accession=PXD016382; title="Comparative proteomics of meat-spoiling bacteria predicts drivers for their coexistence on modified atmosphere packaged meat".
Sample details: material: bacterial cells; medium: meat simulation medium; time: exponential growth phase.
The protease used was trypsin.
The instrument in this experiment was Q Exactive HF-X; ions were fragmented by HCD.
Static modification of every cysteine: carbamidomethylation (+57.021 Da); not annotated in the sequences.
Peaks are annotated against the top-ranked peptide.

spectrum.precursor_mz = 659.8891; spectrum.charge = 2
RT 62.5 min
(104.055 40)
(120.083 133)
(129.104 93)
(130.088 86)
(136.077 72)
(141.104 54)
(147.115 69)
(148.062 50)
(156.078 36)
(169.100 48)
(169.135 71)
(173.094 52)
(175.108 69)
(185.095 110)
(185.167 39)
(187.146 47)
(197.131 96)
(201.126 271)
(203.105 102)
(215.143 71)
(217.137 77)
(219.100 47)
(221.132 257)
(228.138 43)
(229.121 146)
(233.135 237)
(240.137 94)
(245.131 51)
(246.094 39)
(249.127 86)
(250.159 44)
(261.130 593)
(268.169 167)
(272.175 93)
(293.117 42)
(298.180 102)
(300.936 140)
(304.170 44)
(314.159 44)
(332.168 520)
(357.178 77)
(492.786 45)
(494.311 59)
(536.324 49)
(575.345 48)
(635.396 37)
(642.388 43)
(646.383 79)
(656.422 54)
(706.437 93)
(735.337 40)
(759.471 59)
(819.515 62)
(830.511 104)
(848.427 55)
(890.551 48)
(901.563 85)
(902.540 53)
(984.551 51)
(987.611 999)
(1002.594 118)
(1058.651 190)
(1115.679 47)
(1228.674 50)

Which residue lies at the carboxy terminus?
Arginine (R)

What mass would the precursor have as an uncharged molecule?
Computed: 1317.764 Da. Method: (m/z − 1.00728) × 2.

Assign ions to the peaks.
- 536.324: y4
- 635.396: y5 +V
- 706.437: y6 +A
- 819.515: y7 +L
- 890.551: y8 +A
- 987.611: y9 +P
- 494.311: y9++
- 1058.651: y10 +A
- 261.130: b2 +M(ox)L
- 332.168: b3 +A
- 197.131: b2-CH4SO
- 268.169: b3-CH4SO
- 314.159: b3-H2O
- 233.135: a2
- 304.170: a3
- 141.104: int(AP-CO)
- 169.100: int(AP)
- 187.146: int(LT-CO)
- 215.143: int(LT)
- 240.137: int(APA)
- 104.055: M immonium
- 120.083: F immonium

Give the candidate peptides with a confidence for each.
M(ox)LAPALAVFLTR
Confidence: 0.99
Alternatives: nothing close

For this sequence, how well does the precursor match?
+11.9 ppm, based on a calculated m/z of 659.8812.